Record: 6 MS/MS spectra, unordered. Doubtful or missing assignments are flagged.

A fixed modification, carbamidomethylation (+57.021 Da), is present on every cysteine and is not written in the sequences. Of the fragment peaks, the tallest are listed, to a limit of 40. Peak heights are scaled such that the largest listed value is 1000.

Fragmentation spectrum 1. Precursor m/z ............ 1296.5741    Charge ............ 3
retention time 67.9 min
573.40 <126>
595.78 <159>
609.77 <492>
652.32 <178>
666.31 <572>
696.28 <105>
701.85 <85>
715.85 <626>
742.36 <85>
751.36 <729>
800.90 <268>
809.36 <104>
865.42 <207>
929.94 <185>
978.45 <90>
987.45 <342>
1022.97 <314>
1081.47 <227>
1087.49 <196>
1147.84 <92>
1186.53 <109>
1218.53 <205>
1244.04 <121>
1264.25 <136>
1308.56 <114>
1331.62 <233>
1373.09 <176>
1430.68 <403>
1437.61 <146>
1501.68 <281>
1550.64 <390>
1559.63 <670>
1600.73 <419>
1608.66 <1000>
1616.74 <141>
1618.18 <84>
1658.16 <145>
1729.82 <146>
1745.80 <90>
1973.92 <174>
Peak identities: nothing assigned
Assignment: no peptide assigned

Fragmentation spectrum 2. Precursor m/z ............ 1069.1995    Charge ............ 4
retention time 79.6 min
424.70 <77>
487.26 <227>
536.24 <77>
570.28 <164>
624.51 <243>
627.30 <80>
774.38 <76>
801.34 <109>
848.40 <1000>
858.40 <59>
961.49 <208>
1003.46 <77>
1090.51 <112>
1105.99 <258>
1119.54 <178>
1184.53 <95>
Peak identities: 848.40 -> y7 | 424.70 -> y7++ | 961.49 -> y8 | 1090.51 -> y9 | 627.30 -> b6 | 487.26 -> y4-NH3
Assignment: DPSVDITQDLVDESEEERFDDM[Oxidation]S[Phospho]S[Phospho]PGLELPSCELSR at M+1
Confidence: very low, 15%
Could also be: DPSVDITQDLVDES[Phospho]EEERFDDM[Oxidation]SS[Phospho]PGLELPSCELSR at M+1 - very low, 15%; DPSVDIT[Phospho]QDLVDESEEERFDDM[Oxidation]SS[Phospho]PGLELPSCELSR at M+1 - very low, 10%; DPS[Phospho]VDITQDLVDESEEERFDDM[Oxidation]SS[Phospho]PGLELPSCELSR at M+1 - very low, 5%; anything else - low, 55%

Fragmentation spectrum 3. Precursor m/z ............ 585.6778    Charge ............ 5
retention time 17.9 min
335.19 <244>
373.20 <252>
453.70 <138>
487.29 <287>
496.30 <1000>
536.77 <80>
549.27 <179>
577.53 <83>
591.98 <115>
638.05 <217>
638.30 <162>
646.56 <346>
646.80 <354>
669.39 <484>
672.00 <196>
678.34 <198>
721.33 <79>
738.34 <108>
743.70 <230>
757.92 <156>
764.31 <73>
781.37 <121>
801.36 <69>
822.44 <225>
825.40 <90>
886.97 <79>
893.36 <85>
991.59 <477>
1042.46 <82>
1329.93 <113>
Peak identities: 669.39 -> y6 | 335.19 -> y6++ | 991.59 -> y9 | 496.30 -> y9++ | 757.92 -> y13++ | 822.44 -> y14++ | 886.97 -> y15++ | 487.29 -> y9-H2O++
Assignment: LIQDQS[Phospho]EEEEEEEKHPPKPAKPEK
Confidence: low, 60%
Could also be: anything else - low, 40%

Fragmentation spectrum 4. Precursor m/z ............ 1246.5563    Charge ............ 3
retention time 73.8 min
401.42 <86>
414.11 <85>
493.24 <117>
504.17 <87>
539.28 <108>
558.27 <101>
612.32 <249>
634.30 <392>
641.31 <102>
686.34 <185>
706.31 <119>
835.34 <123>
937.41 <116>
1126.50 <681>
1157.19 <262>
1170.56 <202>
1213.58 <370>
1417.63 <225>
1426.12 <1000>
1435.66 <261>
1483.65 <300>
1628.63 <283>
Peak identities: 706.31 -> y6 | 835.34 -> y7 | 1126.50 -> y9 | 1628.63 -> y13 | 1426.12 -> y23++ | 493.24 -> b5-NH3
Assignment: LGPQNFIDETS[Phospho]DIENLLKEEEDYKEENNDSK at M+2
Confidence: very low, 35%
Could also be: LGPQNFIDET[Phospho]SDIENLLKEEEDYKEENNDSK at M+2 - very low, 15%; anything else - low, 50%

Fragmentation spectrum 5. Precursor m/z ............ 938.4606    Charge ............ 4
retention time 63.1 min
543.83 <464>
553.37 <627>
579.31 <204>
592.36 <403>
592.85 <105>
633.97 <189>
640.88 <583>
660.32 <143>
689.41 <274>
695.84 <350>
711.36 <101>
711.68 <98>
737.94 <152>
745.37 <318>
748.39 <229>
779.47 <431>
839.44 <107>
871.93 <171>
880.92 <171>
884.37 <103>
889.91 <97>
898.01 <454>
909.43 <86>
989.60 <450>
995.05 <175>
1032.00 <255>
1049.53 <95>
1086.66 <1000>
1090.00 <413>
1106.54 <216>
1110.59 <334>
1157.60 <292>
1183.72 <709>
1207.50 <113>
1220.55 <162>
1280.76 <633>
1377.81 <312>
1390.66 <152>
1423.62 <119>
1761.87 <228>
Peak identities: 553.37 -> y5 | 779.47 -> y7 | 989.60 -> y9 | 1086.66 -> y10 | 543.83 -> y10++ | 1183.72 -> y11 | 592.36 -> y11++ | 1280.76 -> y12 | 640.88 -> y12++ | 1377.81 -> y13 | 689.41 -> y13++ | 737.94 -> y14++ | 898.01 -> y18-H3PO4++
Assignment: KPSKYPLCSADAAVSTT[Phospho]PPGS[Phospho]PPPPPPLPEPPVLK at M+1
Confidence: very low, 35%
Could also be: KPSKYPLCSADAAVS[Phospho]TTPPGS[Phospho]PPPPPPLPEPPVLK at M+1 - very low, 15%; KPSKY[Phospho]PLCSADAAVSTTPPGS[Phospho]PPPPPPLPEPPVLK at M+1 - very low, 10%; KPSKYPLCSADAAVST[Phospho]TPPGS[Phospho]PPPPPPLPEPPVLK at M+1 - very low, 5%; anything else - very low, 35%

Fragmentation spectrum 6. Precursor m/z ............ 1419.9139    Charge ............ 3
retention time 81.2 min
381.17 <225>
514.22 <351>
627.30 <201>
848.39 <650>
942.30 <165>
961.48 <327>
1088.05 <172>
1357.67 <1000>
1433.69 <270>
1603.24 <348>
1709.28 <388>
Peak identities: 848.39 -> y7 | 961.48 -> y8 | 1357.67 -> y12 | 514.22 -> b5 | 627.30 -> b6 | 381.17 -> b4-H2O
Assignment: DPSVDITQDLVDES[Phospho]EEERFDDMSS[Phospho]PGLELPSCELSR at M+1
Confidence: very low, 20%
Could also be: DPSVDIT[Phospho]QDLVDESEEERFDDMSS[Phospho]PGLELPSCELSR at M+1 - very low, 15%; DPSVDITQDLVDESEEERFDDMS[Phospho]S[Phospho]PGLELPSCELSR at M+1 - very low, 10%; anything else - low, 55%

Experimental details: The sample under study is from Homo sapiens. Protein cleavage by trypsin. MS instrument: Q Exactive.